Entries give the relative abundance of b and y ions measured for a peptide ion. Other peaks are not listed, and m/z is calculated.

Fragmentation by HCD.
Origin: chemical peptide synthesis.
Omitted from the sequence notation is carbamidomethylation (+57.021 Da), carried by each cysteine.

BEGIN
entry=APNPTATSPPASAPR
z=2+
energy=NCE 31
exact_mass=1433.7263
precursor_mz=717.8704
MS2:
[695.383, 100] = y7
[1152.601, 85] = y12
[883.463, 64] = y9
[782.416, 47] = y8
[576.804, 43] = y12++
[954.500, 43] = y10
[1266.644, 26] = y13
[1055.548, 23] = y11
[283.140, 19] = b3
[169.097, 14] = b2
[682.352, 11] = y14++
[348.195, 9] = y7++
[481.241, 9] = b5
[598.331, 9] = y6
[552.278, 7] = b6
[272.172, 6] = y2
[633.826, 6] = y13++
[343.209, 4] = y3
[430.241, 4] = y4
[653.325, 3] = b7
[740.357, 3] = b8
[175.119, 2] = y1
[380.193, 2] = b4
[501.278, 2] = y5
END

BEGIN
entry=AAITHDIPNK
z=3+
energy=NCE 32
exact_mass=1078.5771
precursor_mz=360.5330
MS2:
[358.208, 100] = y3
[362.193, 54] = y6++
[412.717, 34] = y7++
[143.081, 28] = b2
[147.113, 28] = y1
[261.156, 24] = y2
[586.320, 22] = y5
[471.293, 21] = y4
[723.378, 11] = y6
[824.426, 9] = y7
[609.299, 4] = b6
[469.259, 3] = y8++
[504.777, 2] = y9++
END

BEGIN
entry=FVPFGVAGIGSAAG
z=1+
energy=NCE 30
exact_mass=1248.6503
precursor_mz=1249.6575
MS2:
[1003.521, 100] = y12
[548.287, 48] = b5
[775.414, 43] = b8
[647.355, 38] = b6
[603.310, 33] = y8
[888.498, 31] = b9
[718.392, 28] = b7
[532.273, 26] = y7
[1032.551, 11] = b11
[362.167, 10] = y5
[475.251, 10] = y6
[247.144, 9] = b2
[344.197, 8] = b3
[702.378, 8] = y9
END

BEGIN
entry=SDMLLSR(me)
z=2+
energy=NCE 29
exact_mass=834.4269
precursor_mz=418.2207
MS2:
[389.251, 100] = y3
[502.335, 90] = y4
[633.375, 69] = y5
[203.066, 30] = b2
[276.167, 28] = y2
[334.107, 20] = b3
[189.135, 14] = y1
[748.402, 9] = y6
[317.191, 3] = y5++
[447.191, 3] = b4
END

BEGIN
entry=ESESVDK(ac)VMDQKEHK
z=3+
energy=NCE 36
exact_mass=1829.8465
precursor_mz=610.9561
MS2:
[915.435, 100] = y7
[650.322, 73] = y10++
[1014.504, 62] = y8
[784.395, 46] = y6
[284.172, 41] = y2
[592.808, 35] = y9++
[669.368, 29] = y5
[217.082, 28] = b2
[743.372, 28] = y12++
[916.426, 26] = b8
[147.113, 18] = y1
[541.309, 18] = y4
[699.856, 18] = y11++
[413.214, 17] = y3
[507.755, 16] = y8++
[1299.636, 13] = y10
[1184.609, 12] = y9
[458.221, 10] = y7++
[807.893, 6] = y13++
[392.701, 5] = y6++
[335.188, 4] = y5++
[851.409, 3] = y14++
[458.717, 2] = b8++
END

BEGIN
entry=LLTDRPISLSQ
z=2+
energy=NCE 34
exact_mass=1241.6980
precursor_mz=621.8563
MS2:
[1016.537, 100] = y9
[234.108, 74] = y2
[147.076, 52] = y1
[1009.604, 30] = b9
[227.175, 26] = b2
[896.520, 24] = b8
[1096.636, 15] = b10
[915.489, 13] = y8
[599.351, 12] = b5
[1129.621, 12] = y10
[800.462, 11] = y7
[809.488, 9] = b7
[644.361, 6] = y6
[328.223, 3] = b3
[347.193, 2] = y3
[434.225, 2] = y4
[696.404, 2] = b6
[547.309, 1] = y5
END

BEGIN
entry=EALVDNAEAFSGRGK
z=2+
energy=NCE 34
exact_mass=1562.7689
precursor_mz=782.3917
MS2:
[201.087, 100] = b2
[1151.544, 92] = y11
[314.171, 62] = b3
[722.394, 55] = y7
[851.437, 51] = y8
[1036.517, 49] = y10
[1250.612, 35] = y12
[651.357, 33] = y6
[922.474, 33] = y9
[504.289, 27] = y5
[417.257, 11] = y4
[625.810, 10] = y12++
[576.276, 8] = y11++
[682.352, 7] = y13++
[204.134, 5] = y2
[1363.696, 5] = y13
[413.239, 4] = b4
[518.762, 4] = y10++
[713.346, 3] = b7
[147.113, 2] = y1
[360.235, 2] = y3
[461.741, 2] = y9++
[528.266, 2] = b5
[717.870, 2] = y14++
[426.222, 1] = y8++
END

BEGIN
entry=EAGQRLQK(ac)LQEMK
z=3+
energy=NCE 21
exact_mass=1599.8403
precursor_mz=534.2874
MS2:
[700.888, 100] = y11++
[648.339, 62] = y5
[608.348, 58] = y9++
[818.444, 55] = y6
[535.254, 49] = y4
[409.726, 17] = y6++
[946.503, 16] = y7
[278.153, 14] = y2
[407.196, 14] = y3
[736.406, 14] = y12++
[147.113, 13] = y1
[473.755, 11] = y7++
[672.377, 11] = y10++
[324.673, 10] = y5++
[530.297, 9] = y8++
[201.087, 7] = b2
[783.411, 7] = b7
[477.262, 4] = b8++
[1059.587, 4] = y8
[258.108, 2] = b3
[268.131, 2] = y4++
END

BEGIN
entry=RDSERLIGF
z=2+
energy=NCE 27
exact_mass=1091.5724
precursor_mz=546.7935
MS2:
[166.086, 100] = y1
[821.452, 56] = y7
[223.108, 55] = y2
[322.659, 52] = b5++
[272.135, 42] = b2
[464.254, 40] = b8++
[605.377, 38] = y5
[488.210, 30] = b4
[936.479, 29] = y8
[435.743, 28] = b7++
[379.201, 24] = b6++
END

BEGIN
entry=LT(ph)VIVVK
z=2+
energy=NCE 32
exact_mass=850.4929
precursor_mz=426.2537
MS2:
[246.181, 100] = y2
[345.250, 80] = y3
[458.334, 78] = y4
[147.113, 63] = y1
[557.402, 56] = y5
[295.105, 14] = b2
[394.174, 6] = b3
[507.258, 4] = b4
[738.416, 2] = y6
END